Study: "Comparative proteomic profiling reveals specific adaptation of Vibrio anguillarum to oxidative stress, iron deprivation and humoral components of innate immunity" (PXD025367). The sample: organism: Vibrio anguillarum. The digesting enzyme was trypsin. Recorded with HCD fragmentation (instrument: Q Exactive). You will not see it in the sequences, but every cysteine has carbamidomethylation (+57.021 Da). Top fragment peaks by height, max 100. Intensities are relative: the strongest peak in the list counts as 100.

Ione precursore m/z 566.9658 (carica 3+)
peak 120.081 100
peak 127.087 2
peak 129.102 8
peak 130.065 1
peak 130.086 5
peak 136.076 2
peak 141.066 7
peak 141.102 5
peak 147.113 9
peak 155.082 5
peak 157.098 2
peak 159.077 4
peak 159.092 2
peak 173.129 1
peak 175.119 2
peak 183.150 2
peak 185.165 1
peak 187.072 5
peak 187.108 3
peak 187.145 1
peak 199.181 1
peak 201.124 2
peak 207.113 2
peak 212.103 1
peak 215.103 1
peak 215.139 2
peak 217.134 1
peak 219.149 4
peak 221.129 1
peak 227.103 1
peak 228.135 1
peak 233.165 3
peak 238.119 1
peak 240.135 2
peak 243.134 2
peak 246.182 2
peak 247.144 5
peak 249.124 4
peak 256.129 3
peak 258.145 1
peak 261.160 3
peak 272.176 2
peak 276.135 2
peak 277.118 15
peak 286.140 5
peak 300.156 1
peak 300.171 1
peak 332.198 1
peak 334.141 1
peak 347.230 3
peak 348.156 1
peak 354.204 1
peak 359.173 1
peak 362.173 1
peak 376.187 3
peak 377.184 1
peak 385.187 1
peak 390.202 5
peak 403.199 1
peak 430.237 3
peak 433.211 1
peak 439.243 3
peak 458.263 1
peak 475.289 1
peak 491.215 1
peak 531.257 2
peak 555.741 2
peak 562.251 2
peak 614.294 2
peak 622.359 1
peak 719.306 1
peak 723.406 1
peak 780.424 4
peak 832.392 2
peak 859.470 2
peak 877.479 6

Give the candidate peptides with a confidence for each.
ADVFELFPGTFQTVK
Confidence: 99%

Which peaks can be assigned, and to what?
m/z 120.081: imm. F
m/z 127.087: int PG-CO
m/z 129.102: y1-H2O
m/z 130.086: y1-NH3
m/z 147.113: y1
m/z 155.082: int PG
m/z 159.077: a2
m/z 173.129: int TV-CO
m/z 187.072: b2
m/z 187.108: int DV-CO
m/z 201.124: int TV
m/z 215.103: int DV
m/z 215.139: int EL-CO
m/z 219.149: int VF-CO
m/z 221.129: int TF-CO
m/z 233.165: int LF-CO
m/z 238.119: int PGT-H2O
m/z 243.134: int EL
m/z 246.182: y2
m/z 247.144: int VF
m/z 249.124: int TF
m/z 256.129: int PGT
m/z 258.145: a3
m/z 261.160: int LF
m/z 276.135: int FQ
m/z 277.118: int FE
m/z 286.140: b3
m/z 347.230: y3
m/z 359.173: int TFQ-H2O
m/z 362.173: int DVF
m/z 376.187: int VFE
m/z 377.184: int TFQ
m/z 390.202: int FEL
m/z 403.199: int FPGT
m/z 430.237: y8-H2O 2+
m/z 433.211: b4
m/z 439.243: y8 2+
m/z 458.263: y4-NH3
m/z 475.289: y4
m/z 491.215: int DVFE
m/z 531.257: int PGTFQ
m/z 562.251: b5
m/z 622.359: y5
m/z 723.406: y6
m/z 780.424: y7
m/z 859.470: y8-H2O
m/z 877.479: y8

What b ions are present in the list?
b2, b3, b4 and b5.

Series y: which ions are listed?
y1, y2, y3, y4, y5, y6, y7 and y8.